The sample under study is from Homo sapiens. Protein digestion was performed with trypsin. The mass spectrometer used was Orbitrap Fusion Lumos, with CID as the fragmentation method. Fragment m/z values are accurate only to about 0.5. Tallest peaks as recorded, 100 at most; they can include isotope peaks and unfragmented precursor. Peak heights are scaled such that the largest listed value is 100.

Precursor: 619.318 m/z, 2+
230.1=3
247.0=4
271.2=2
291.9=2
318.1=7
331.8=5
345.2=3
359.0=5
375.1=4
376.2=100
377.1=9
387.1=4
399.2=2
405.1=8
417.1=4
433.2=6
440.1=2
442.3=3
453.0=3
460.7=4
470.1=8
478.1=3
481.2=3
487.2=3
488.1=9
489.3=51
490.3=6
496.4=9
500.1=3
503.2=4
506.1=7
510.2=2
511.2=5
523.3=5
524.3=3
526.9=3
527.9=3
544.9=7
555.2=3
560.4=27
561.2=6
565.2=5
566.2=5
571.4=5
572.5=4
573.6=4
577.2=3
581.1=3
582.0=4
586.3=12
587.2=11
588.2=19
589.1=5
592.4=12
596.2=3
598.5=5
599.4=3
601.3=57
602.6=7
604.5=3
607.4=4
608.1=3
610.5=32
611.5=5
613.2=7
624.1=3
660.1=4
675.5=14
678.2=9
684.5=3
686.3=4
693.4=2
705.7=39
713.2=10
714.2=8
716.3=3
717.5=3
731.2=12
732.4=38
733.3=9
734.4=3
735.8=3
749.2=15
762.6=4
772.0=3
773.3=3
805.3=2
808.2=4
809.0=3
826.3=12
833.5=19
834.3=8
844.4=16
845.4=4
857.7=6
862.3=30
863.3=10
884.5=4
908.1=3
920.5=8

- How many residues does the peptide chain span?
  10 residues.

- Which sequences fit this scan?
  MDASTGDAIK(+229.16) (near certain)

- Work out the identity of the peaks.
    247.0 b2
  318.1 b3
  376.2 y1
  387.1 b4-H2O
  405.1 b4
  488.1 b5-H2O
  489.3 y2
  490.3 y2 13C
  496.4 y8(2+)
  506.1 b5
  560.4 y3
  561.2 y3 13C
  610.5 precursor-H2O(2+)
  675.5 y4
  678.2 b7
  731.2 b8-H2O
  732.4 y5
  733.3 y5 13C
  749.2 b8
  833.5 y6
  834.3 y6 13C
  844.4 b9-H2O
  845.4 b9-H2O 13C
  862.3 b9
  863.3 b9 13C
  920.5 y7

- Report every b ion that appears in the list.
  b2, b3, b4, b5, b7, b8 and b9.

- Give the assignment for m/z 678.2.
  That peak, m/z 678.2, is b7: the first 7 residues (MDASTGD), charge 1+.

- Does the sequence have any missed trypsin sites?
  No, none.